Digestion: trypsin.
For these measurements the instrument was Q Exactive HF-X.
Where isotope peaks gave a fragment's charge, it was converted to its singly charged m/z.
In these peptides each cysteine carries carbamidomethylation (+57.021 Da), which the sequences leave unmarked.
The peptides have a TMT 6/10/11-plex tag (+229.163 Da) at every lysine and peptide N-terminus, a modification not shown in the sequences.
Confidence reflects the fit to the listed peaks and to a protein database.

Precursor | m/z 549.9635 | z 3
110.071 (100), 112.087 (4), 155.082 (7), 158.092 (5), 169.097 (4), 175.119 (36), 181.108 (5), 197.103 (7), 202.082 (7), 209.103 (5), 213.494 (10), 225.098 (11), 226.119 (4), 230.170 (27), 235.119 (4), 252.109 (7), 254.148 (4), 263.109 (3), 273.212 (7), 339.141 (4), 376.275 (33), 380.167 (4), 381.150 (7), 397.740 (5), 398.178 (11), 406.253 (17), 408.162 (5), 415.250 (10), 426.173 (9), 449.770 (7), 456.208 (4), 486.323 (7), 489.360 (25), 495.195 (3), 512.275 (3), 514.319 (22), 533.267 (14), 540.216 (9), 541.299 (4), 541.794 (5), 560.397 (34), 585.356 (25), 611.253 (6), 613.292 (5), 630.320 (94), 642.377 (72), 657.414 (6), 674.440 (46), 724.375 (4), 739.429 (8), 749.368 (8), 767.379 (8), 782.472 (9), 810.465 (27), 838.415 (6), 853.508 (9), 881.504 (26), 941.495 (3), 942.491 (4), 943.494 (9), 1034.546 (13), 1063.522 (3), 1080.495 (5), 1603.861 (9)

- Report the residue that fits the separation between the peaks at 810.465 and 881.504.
  The difference is 71.039, which corresponds to alanine (A), residue mass 71.037.

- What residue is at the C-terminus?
  Arginine (R).

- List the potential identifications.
  GAGVAGPAAHPGVSDR (confidence 0.99)

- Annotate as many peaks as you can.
  110.071 [Imm-H]; 112.087 [Imm-R-17]; 155.082 [int(GP)]; 158.092 [y1-17]; 169.097 [int(PA)]; 175.119 [y1]; 181.108 [int(AH-28)]; 209.103 [int(AH)]; 226.119 [int(AGP)]; 230.170 [intact tag]; 235.119 [int(HP)]; 254.148 [int(PGV)]; 415.250 [b3]; 456.208 [int(PGVSD)]; 486.323 [a4]; 514.319 [b4]; 533.267 [y5]; 585.356 [b5]; 613.292 [y6-17]; 630.320 [y6]; 642.377 [b6]; 739.429 [b7]; 749.368 [y7-18]; 767.379 [y7]; 782.472 [a8]; 810.465 [b8]; 838.415 [y8]; 853.508 [a9]; 881.504 [b9]; 1063.522 [y11]

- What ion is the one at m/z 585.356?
  m/z 585.356, ion b5, the first 5 residues (GAGVA), charge 1+.

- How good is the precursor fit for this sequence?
  Theoretical m/z 549.9637; mass error -0.3 ppm.

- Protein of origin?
  Glucoside xylosyltransferase 1 (GXYLT1, Q4G148), residues 59 to 74.

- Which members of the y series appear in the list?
  y1, y5, y6, y7, y8 and y11.